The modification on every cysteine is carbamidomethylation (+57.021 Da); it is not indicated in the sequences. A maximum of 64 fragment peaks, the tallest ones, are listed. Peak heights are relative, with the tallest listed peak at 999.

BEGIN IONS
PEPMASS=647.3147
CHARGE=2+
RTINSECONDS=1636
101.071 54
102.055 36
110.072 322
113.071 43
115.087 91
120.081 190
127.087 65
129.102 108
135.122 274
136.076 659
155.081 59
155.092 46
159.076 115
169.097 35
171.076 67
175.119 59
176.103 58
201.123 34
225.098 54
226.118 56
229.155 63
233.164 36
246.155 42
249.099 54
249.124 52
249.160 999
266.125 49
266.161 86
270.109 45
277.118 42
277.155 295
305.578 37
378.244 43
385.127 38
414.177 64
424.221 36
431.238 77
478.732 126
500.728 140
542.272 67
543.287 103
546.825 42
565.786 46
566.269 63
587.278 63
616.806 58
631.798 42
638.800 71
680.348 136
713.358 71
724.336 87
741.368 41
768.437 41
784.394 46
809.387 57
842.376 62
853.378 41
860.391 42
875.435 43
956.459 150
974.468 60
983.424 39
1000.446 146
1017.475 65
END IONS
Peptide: YIFEHKGNER(cit) (confidence 90%); YIFEHKGN(deam)ER (confidence 5%)
The site of the modification is ambiguous.
Mods: citrullination on R10
Monoisotopic mass: 1292.6150 Da
Explained intensity: 59%
Bond coverage: 6 of 9
Species: Mus musculus
Observed mass: 1292.615 Da
Peak identities for the first candidate: 176.10 (y1), 741.37 (y6), 1017.48 (y8), 565.79 (y9²⁺), 277.16 (b2), 424.22 (b3), 875.44 (b7), 159.08 (y1-NH3), 587.28 (y5-NH3), 724.34 (y6-NH3), 853.38 (y7-NH3), 1000.45 (y8-NH3), 500.73 (y8-NH3²⁺), 249.16 (a2), 638.80 (p-NH3²⁺), 249.12 (int. FE-CO), 266.16 (int. HK), 277.12 (int. FE), 414.18 (int. FEH), 542.27 (int. FEHK), 102.06 (Imm-E), 110.07 (Imm-H), 120.08 (Imm-F), 136.08 (Imm-Y)

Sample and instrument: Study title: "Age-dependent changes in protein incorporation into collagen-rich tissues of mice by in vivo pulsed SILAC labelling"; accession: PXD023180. The origin of the sample is Mus musculus. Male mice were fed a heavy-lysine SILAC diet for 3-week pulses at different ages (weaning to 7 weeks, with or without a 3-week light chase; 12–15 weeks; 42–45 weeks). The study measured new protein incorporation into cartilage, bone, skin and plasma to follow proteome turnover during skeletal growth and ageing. Digestion: trypsin. Acquired with HCD fragmentation.